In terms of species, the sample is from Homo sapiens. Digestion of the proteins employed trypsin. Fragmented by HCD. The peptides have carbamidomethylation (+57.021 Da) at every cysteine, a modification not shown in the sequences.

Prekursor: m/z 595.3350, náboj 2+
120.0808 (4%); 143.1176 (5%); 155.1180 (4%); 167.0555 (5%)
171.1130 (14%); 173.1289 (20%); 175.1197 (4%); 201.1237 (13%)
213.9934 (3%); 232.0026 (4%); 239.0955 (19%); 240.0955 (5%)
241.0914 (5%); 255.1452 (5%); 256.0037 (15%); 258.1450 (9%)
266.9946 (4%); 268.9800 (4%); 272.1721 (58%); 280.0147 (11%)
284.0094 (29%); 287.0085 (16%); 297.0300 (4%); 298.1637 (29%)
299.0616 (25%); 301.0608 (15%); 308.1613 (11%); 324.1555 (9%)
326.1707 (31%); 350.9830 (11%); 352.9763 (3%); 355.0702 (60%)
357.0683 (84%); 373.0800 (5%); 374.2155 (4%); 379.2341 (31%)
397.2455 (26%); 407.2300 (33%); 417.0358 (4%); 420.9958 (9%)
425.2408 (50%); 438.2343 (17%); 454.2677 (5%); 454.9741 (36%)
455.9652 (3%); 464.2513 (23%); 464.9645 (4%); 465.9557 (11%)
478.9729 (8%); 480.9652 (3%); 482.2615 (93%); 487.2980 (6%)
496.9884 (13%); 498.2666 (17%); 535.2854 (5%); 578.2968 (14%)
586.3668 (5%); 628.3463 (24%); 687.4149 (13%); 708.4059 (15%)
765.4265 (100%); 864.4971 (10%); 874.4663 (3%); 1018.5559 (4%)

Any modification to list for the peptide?
Modified: yes (cyclisation to pyroglutamate on the N-terminus).

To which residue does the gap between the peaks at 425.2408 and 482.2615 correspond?
The gap comes to 57.0207. The residue that fits is glycine (G), residue mass 57.0215.

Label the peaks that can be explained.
[(175.1197, "y1"), (272.1721, "y2"), (498.2666, "y4"), (298.1637, "y5(2+)"), (708.4059, "y6"), (765.4265, "y7"), (864.4971, "y8"), (326.1707, "b3"), (425.2408, "b4"), (482.2615, "b5"), (255.1452, "y2-NH3"), (578.2968, "y5-NH3"), (374.2155, "y7-H2O(2+)"), (308.1613, "b3-H2O"), (407.2300, "b4-H2O"), (464.2513, "b5-H2O"), (397.2455, "a4"), (454.2677, "a5"), (143.1176, "internal GL-CO"), (171.1130, "internal GL"), (173.1289, "internal TV-CO"), (201.1237, "internal TV"), (258.1450, "internal TVG"), (324.1555, "internal PPE")]

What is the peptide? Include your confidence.
[-17.0265]-QLTVGLPPEPR 0.99

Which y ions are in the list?
y1, y2, y4, y5, y6, y7 and y8.

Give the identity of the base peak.
The peak at m/z 765.4265 is the ion y7, which here means the last 7 residues (GLPPEPR), charge 1+.

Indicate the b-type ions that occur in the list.
b3, b4 and b5.